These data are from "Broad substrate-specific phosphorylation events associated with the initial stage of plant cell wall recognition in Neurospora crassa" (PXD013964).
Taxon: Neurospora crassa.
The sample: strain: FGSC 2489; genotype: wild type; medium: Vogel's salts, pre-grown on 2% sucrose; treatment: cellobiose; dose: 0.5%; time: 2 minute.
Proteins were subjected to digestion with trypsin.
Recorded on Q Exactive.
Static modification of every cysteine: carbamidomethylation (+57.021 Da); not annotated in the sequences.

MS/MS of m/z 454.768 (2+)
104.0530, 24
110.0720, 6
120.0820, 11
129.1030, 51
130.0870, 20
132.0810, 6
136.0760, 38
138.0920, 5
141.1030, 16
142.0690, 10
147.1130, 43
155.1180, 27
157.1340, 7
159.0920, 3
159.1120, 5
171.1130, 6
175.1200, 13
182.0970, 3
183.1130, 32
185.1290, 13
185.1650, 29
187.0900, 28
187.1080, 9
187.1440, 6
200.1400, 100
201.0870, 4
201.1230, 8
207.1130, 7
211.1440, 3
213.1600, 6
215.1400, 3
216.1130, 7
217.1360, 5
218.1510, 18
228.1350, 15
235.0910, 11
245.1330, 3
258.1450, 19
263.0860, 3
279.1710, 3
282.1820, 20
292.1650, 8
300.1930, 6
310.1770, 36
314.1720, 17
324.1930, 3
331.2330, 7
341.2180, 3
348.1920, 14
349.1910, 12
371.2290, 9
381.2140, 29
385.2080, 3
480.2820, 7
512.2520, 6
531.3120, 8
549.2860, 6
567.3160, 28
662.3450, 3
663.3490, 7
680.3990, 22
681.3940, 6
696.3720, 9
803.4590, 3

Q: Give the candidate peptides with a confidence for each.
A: LVALYMAK (probable)

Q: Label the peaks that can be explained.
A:
| m/z | ion |
|---|---|
| 104.0530 | imm. M |
| 129.1030 | y1-H2O+ |
| 130.0870 | y1-NH3+ |
| 136.0760 | imm. Y |
| 147.1130 | y1+ |
| 185.1650 | a2+ |
| 200.1400 | y2-H2O+ |
| 201.1230 | y2-NH3+ |
| 213.1600 | b2+ |
| 218.1510 | y2+ |
| 348.1920 | internal ALY |
| 349.1910 | y3+ |
| 512.2520 | y4+ |
| 696.3720 | y6+ |

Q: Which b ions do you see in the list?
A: b2.